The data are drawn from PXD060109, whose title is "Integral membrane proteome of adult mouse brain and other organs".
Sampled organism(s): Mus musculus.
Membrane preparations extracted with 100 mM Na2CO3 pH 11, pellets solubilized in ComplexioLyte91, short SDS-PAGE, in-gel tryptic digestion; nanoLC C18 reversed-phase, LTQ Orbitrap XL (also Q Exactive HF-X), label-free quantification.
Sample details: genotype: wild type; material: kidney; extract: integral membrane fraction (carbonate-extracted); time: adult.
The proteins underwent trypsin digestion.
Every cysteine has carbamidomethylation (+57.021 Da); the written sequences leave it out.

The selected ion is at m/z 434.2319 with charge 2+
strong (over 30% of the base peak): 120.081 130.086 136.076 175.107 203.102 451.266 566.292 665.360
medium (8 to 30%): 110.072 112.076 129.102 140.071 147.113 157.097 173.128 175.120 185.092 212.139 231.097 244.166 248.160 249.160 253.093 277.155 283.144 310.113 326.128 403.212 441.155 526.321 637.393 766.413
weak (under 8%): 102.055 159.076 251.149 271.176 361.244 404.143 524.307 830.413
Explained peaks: 175.120 is y1 +R, 451.266 is y3 +YL, 566.292 is y4 +D, 665.360 is y5 +V, 766.413 is y6 +T, 203.102 is b2 +TT, 271.176 is y2-NH3, 185.092 is b2-H2O, 175.107 is a2, 249.160 is int YL-CO, 277.155 is int YL, 136.076 is immonium Y
Hits:
- TTVDYLR - near certain, 99%
Mods: none
Molecular formula: C38H62N10O13
Calculated monoisotopic mass: 866.4498 Da
Precursor error: -0.6 ppm
Matched intensity: 51%
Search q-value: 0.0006
Protein: Transient receptor potential cation channel subfamily V member 4 (Trpv4, Q9EPK8)
Residues: 504-510
Species: Mus musculus
Neutral mass: 866.449 Da
Order not fixed by the main ion series: Y5-L6